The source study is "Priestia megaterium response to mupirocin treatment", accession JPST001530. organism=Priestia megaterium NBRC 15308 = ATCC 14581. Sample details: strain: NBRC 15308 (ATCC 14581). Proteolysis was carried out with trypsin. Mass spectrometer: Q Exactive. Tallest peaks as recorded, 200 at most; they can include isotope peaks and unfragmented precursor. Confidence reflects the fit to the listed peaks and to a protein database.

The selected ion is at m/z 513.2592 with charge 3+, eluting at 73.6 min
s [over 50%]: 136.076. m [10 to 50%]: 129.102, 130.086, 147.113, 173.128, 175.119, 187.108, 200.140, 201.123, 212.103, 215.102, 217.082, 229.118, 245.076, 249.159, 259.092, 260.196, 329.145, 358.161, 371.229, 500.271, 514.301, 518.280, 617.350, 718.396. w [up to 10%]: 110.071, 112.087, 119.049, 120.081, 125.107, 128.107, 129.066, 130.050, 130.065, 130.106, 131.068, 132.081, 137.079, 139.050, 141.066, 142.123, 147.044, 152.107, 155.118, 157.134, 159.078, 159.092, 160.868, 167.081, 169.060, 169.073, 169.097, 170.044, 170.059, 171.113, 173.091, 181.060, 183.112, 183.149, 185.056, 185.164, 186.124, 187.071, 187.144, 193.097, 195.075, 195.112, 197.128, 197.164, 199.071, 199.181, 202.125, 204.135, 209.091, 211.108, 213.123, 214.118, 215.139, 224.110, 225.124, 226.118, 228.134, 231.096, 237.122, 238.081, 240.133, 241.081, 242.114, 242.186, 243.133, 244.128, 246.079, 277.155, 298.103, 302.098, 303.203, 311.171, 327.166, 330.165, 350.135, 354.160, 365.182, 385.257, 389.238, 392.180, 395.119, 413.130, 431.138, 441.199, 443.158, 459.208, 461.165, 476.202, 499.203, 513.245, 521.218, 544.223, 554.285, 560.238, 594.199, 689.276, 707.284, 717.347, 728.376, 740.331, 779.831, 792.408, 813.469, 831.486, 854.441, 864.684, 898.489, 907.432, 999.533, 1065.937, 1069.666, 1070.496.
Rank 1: YLDEGELTVEELK
How sure: secure
Modified residues: none
Molecular formula: C68H108N14O26
Theoretical neutral mass: 1536.7559 Da
Precursor mass error: -0.1 ppm
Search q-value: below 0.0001
From protein: Elongation factor G (fusA, A0A0B6ALB8)
Organism: Priestia megaterium
Precursor neutral mass: 1536.756 Da
Fragment matches: y1-H2O = 129.102 | y1-NH3 = 130.086 | Y immonium = 136.076 | Y immonium iso1 = 137.079 | y1 = 147.113 | internal EG-H2O = 169.060 | internal TV-CO = 173.128 | internal TV-H2O = 183.112 | internal EG = 187.071 | internal LT-CO = 187.144 | internal LT-H2O = 197.128 | internal TV = 201.123 | internal TV iso1 = 202.125 | internal LT = 215.139 | internal DE-CO = 217.082 | internal EL-H2O = 225.124 | internal LD = 229.118 | internal EE-CO = 231.096 | internal EE-H2O = 241.081 | y2-H2O = 242.186 | internal EL = 243.133 | internal DE = 245.076 | internal DE iso1 = 246.079 | a2 = 249.159 | internal EE = 259.092 | y2 = 260.196 | b2 = 277.155 | internal DEG = 302.098 | internal TVE = 330.165 | internal LDE = 358.161 | y3-H2O = 371.229 | y3 = 389.238 | b3 = 392.180 | internal DEGE = 431.138 | internal TVEE = 459.208 | y4-H2O = 500.271 | y4 = 518.280 | b4 = 521.218 | b5-H2O = 560.238 | y5 = 617.350 | b6-H2O = 689.276 | b6 = 707.284 | y6 = 718.396 | y7-H2O = 813.469 | y7 = 831.486 | y9-H2O = 999.533
Further peaks fit a co-eluting peptide: LIDKYDFMEPLR/3 at m/z 513.93, with y1 = 175.119 | y3 = 385.257 | y4 = 514.301 | y6 = 792.408 | y7 = 907.432 | y8 = 1070.496